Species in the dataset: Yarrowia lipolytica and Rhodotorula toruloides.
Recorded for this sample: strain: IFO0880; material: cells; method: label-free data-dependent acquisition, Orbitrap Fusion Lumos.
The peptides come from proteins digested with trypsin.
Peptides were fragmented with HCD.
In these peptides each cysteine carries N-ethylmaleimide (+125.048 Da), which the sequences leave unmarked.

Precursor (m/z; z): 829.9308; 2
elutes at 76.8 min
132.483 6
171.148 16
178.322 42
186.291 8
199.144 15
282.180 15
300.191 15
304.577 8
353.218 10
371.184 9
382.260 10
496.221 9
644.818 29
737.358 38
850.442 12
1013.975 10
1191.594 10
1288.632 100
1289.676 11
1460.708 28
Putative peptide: VVTAPCLIGYGEVGR
P(correct): 0.90
Alternative assignments: none close
Modified residues: only the fixed ones; Elemental formula: C74H119N19O22S; Matched intensity: 72%; Backbone bonds with an ion: 6 of 14; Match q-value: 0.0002; Residues whose order the peaks leave open: C6-L7, G9-R15
Labelled peaks: 737.358 [y7], 850.442 [y8 +I], 1191.594 [y10 +CL], 1288.632 [y11 +P], 644.818 [y11^2], 1460.708 [y13 +TA], 199.144 [b2 +VV], 300.191 [b3 +T], 282.180 [b3-H2O], 353.218 [b4-H2O], 171.148 [a2]